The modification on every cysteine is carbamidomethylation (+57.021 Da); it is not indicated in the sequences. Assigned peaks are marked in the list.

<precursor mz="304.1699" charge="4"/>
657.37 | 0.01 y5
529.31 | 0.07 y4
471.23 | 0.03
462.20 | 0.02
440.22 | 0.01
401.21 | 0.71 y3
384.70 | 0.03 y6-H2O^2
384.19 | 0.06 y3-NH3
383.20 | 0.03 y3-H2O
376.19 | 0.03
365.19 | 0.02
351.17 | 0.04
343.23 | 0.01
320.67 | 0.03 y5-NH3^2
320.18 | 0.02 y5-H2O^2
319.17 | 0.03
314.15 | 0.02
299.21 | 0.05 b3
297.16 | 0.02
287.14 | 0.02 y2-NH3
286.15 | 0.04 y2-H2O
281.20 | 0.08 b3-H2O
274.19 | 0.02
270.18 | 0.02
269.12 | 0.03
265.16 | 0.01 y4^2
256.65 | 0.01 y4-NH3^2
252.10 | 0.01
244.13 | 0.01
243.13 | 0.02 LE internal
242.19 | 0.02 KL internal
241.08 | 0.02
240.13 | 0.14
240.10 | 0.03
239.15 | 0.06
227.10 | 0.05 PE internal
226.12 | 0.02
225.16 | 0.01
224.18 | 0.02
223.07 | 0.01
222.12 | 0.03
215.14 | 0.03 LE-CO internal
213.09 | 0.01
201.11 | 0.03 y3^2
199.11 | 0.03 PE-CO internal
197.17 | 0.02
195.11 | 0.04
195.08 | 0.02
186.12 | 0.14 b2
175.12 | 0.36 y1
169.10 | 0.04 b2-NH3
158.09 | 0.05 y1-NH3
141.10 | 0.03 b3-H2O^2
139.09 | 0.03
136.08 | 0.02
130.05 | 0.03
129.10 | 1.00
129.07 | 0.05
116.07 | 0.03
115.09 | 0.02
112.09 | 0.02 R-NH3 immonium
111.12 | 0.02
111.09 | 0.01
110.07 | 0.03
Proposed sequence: GKLEEQKPER 0.99
Molecular formula: C51H88N16O18
Calculated mass: 1212.6463 Da
Precursor error: +3.5 ppm
Bonds covered: 6 of 9
Observed mass: 1212.650 Da

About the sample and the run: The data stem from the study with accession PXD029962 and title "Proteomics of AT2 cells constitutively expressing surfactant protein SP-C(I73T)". Origin (species): Mus musculus. Recorded for this sample: strain: C57BL/6J; material: isolated lung alveolar type 2 cells; genotype: Sftpc I73T knock-in with Emc3 deletion in AT2 cells (I73T/CreERT;Emc3 flox/flox). The proteins were cleaved with trypsin. How were the spectra acquired? On Q Exactive HF, using HCD.